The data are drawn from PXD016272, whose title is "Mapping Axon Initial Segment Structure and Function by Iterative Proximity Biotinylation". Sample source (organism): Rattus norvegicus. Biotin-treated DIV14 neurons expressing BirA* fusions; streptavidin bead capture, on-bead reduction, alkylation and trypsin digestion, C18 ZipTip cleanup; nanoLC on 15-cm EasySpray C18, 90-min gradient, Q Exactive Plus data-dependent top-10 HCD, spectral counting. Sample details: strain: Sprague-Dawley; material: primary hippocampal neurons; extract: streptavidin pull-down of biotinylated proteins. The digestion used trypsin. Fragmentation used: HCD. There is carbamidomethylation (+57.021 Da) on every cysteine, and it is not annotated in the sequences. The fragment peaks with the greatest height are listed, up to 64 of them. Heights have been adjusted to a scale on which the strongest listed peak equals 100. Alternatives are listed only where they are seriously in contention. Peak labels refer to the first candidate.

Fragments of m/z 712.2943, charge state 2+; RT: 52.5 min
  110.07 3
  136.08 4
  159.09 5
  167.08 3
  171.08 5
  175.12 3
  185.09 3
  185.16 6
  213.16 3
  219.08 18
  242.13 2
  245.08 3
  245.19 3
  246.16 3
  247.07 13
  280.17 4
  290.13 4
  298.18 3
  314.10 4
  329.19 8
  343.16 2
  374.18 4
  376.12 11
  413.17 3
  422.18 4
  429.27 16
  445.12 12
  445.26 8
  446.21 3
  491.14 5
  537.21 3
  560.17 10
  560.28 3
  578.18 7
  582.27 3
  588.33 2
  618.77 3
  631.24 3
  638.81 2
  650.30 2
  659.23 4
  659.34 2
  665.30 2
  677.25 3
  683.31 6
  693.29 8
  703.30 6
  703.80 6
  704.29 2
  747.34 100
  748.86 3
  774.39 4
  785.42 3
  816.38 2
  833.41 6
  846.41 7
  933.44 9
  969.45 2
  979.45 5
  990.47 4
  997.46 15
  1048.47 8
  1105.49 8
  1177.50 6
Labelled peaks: 175.12 (y1 +R); 422.18 (y3 +CS); 537.21 (y4 +D); 650.30 (y5 +L); 747.34 (y6 +P); 374.18 (y6^2); 846.41 (y7 +V); 933.44 (y8 +S); 1048.47 (y9 +D); 1177.50 (y10 +E); 247.07 (b2 +DM); 376.12 (b3 +E); 491.14 (b4 +D); 578.18 (b5 +S); 677.25 (b6 +V); 560.17 (b5-H2O); 659.23 (b6-H2O); 219.08 (a2); 245.08 (int ED)
Peptide: DMEDSVPLDCSR (very strong, 99%)
Modifications: only the fixed ones
Elemental formula: C55H90N16O24S2
Share of listed intensity explained: 51%
Measured neutral mass: 1422.574 Da
Residues the ladder does not order: D1-M2, C10-S11